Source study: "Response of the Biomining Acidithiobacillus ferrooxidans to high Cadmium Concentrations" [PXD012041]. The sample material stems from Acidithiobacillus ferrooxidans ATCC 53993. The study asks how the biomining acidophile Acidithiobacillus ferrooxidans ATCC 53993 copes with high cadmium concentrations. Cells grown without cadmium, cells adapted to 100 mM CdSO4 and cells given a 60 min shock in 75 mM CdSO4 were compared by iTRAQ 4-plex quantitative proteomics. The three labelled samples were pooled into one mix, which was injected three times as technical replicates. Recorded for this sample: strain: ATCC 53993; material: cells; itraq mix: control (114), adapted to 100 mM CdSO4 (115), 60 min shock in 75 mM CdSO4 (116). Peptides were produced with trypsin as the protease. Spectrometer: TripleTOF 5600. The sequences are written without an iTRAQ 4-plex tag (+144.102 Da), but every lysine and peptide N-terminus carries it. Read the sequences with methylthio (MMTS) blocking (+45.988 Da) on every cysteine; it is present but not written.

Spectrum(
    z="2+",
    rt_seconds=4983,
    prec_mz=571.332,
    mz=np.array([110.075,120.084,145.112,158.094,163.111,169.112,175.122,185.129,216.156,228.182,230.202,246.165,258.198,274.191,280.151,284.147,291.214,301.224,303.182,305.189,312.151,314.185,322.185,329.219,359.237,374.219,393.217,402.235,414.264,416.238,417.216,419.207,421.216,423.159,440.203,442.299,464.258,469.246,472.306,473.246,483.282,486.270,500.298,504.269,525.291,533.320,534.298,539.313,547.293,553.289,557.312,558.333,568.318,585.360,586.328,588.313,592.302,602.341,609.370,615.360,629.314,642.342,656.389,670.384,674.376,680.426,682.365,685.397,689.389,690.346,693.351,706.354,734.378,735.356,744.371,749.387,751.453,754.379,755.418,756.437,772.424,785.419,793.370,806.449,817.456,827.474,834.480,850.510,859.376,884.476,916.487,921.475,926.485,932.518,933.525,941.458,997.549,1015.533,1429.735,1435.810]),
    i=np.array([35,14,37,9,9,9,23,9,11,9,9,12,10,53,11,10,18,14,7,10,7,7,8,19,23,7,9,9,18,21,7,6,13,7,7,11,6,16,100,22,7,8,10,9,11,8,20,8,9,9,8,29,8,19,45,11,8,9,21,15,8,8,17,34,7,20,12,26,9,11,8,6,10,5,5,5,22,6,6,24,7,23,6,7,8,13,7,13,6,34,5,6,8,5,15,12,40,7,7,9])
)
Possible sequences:
  IVDLAPDVR (99%)
Modifications: only the fixed ones
Elemental formula: C48[13C]3H88N13[15N]O15
Monoisotopic mass: 1140.6625 Da
Intensity explained: 17%
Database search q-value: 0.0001
Neutral mass: 1140.649 Da
Peak identities:
- 274.19: y2+
- 145.11: tag ion
- 670.38: y6+
- 175.12: y1+
- 785.42: y7+
- 469.25: y4-NH3+
- 258.20: b1+
- 393.22: y7++
- 158.09: y1-NH3+
- 230.20: a1+
- 486.27: y4+
- 557.31: y5+